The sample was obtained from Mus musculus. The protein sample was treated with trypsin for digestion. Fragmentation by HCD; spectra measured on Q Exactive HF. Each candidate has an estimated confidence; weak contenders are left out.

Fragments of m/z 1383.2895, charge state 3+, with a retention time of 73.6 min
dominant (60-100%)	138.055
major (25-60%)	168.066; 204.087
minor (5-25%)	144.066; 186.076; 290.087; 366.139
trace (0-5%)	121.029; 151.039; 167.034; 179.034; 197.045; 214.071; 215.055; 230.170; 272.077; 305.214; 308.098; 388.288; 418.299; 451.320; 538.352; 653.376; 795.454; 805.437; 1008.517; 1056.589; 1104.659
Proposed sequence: unidentified
Precursor neutral mass: 4146.847 Da